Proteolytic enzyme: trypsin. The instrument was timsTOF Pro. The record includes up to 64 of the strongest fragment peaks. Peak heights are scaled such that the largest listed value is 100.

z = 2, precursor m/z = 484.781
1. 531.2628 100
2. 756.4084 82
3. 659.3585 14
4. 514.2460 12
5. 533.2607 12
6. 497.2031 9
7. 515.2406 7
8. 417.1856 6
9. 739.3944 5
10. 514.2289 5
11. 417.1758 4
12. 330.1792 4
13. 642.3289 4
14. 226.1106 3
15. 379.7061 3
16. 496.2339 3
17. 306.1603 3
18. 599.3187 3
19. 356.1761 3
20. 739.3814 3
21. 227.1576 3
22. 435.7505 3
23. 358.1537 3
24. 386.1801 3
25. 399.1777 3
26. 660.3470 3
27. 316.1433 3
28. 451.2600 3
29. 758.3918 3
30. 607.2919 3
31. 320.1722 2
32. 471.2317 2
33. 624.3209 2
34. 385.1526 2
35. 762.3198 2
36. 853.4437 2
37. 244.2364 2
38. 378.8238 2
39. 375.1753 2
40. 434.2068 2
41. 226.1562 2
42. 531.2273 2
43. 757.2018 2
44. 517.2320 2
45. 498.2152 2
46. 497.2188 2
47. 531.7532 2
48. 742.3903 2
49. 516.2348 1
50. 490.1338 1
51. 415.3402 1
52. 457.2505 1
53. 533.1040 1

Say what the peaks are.
226.1562 int. PK, 306.1603 y2, 417.1856 y3-NH3, 514.2460 y4-NH3, 531.2628 y4, 642.3289 y5-NH3, 659.3585 y5, 739.3944 y6-NH3, 756.4084 y6

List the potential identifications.
VLPKPQMR
Probability correct: 95%

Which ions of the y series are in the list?
y2, y4, y5 and y6.

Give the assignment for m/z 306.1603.
m/z 306.1603 is labelled y2, which refers to the last 2 residues (MR), charge 1+.